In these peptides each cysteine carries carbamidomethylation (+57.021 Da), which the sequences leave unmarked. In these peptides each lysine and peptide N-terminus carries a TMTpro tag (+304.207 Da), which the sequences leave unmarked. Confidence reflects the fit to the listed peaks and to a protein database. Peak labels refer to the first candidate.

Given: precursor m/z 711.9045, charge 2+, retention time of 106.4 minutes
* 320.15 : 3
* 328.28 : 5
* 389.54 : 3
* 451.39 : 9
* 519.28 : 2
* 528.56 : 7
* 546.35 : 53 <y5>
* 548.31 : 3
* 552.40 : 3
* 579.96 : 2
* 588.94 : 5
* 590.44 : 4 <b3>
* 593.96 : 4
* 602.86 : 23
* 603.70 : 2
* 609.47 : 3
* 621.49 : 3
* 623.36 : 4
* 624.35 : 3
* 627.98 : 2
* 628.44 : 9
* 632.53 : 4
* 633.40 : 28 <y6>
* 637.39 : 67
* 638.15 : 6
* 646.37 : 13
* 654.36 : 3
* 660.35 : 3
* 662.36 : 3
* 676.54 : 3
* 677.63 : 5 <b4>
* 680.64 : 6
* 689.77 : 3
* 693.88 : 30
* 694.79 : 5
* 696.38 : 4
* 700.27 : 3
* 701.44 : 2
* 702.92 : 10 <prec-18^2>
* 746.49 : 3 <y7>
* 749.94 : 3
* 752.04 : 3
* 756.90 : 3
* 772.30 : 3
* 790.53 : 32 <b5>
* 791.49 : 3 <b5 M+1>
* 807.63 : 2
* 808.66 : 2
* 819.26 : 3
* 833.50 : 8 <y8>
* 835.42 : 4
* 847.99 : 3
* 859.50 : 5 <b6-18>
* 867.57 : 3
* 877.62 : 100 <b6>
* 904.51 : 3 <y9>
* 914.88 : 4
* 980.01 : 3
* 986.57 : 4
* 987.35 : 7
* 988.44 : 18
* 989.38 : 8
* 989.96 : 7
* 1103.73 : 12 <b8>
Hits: {"TLASLSPETSL": "99%"}
Mass error: +0.4 ppm; Precursor neutral mass: 1421.794 Da; Cleavage: one end was not made by the enzyme

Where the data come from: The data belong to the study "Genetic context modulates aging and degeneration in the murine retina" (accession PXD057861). The sample material stems from Mus musculus. Sample details: material: retina; mixed conditions: nine mouse strains at 4, 12 and 18 months, both sexes, plus pooled carrier channel. For digestion, trypsin was used. Run on Orbitrap Eclipse, fragmented with CID. Fragment tolerance: 0.5 m/z.